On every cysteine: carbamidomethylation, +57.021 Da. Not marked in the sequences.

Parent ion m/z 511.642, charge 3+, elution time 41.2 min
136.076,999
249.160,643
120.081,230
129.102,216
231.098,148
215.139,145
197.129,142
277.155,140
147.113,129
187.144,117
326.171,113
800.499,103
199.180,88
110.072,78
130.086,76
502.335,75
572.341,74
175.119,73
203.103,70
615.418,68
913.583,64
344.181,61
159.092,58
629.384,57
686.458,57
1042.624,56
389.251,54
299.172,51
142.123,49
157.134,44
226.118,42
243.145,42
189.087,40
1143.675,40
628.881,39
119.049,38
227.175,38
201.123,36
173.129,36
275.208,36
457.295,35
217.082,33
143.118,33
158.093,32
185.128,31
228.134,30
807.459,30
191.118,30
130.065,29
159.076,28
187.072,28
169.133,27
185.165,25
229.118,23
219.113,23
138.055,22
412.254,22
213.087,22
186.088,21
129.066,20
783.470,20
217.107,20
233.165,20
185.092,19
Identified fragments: 129.102 [y1-H2O], 130.086 [y1-NH3], 136.076 [Imm-Y], 147.113 [y1], 157.134 [internal-AL-CO], 158.093 [internal-NA-CO], 185.128 [internal-AL], 186.088 [internal-NA], 187.144 [internal-IT-CO], 197.129 [internal-IT-H2O], 199.180 [internal-II-CO], 203.103 [internal-TE-CO], 213.087 [internal-TE-H2O], 215.139 [internal-IT], 227.175 [internal-II], 228.134 [internal-IN], 231.098 [internal-TE], 243.145 [internal-NK], 249.160 [a2], 275.208 [y2], 277.155 [b2], 299.172 [internal-INA], 326.171 [internal-ITE-H2O], 344.181 [internal-ITE], 389.251 [y3], 412.254 [internal-INAL], 457.295 [y8(2+)], 502.335 [y4], 572.341 [y10(2+)], 615.418 [y5], 628.881 [y11(2+)], 629.384 [y11(2+) M+1], 686.458 [y6], 783.470 [y7-NH3], 800.499 [y7], 913.583 [y8], 1042.624 [y9], 1143.675 [y10]
Proposed sequence: YIITEINALLNKK (99%)
PTMs: none
Formula: C71H121N17O20
Monoisotopic mass: 1531.8974 Da
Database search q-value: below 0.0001
Source protein: Membrane protein (VSAL_II0522, B6ERE3)
Residues: 543-555
Neutral mass: 1531.904 Da

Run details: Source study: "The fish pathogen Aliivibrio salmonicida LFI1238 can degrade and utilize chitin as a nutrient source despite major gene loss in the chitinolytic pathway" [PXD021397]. organism=Aliivibrio salmonicida LFI1238. The protease here was trypsin. Instrument: Q Exactive, HCD.